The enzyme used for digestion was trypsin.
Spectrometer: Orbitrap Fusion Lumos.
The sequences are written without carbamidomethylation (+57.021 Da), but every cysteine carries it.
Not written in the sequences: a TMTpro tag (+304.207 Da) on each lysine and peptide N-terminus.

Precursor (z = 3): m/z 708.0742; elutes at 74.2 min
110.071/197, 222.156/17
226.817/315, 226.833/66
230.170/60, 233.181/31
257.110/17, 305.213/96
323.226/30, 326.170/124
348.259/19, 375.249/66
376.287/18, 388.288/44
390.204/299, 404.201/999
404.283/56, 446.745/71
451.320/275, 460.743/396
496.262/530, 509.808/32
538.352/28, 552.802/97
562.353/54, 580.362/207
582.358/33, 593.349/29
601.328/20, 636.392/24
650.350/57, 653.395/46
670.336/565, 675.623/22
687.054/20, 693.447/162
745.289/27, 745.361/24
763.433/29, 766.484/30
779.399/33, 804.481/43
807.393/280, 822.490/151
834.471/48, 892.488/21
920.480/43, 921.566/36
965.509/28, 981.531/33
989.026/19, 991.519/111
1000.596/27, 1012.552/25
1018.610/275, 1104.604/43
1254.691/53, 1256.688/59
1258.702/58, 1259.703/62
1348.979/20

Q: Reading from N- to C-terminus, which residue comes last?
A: The residue is lysine (K).

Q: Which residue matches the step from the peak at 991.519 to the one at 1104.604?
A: Gap: 113.085 | Match: leucine or isoleucine (L/I) | Residue mass: 113.084

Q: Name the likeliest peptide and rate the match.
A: YSDHIALPVEIEK, 0.99

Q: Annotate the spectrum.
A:
  110.071 H immonium
  305.213 whole tag
  326.170 internal PVE
  404.201 b4²⁺
  451.320 y1
  460.743 b5²⁺
  496.262 b6²⁺
  509.808 y6²⁺
  552.802 b7²⁺
  562.353 y2-H2O
  580.362 y2
  593.349 y8-NH3²⁺
  601.328 b8²⁺
  670.336 b3
  693.447 y3
  779.399 a4
  804.481 y4-H2O
  807.393 b4
  822.490 y4
  892.488 a5
  920.480 b5
  921.566 y5
  991.519 b6
  1000.596 y6-H2O
  1018.610 y6
  1104.604 b7
Further peaks fit a co-eluting peptide: VMDLAMK (2+), giving y2 582.358, b3 650.350, y3 653.395, b4 763.433, y4 766.484, b5 834.471, b6 965.509, y6 1012.552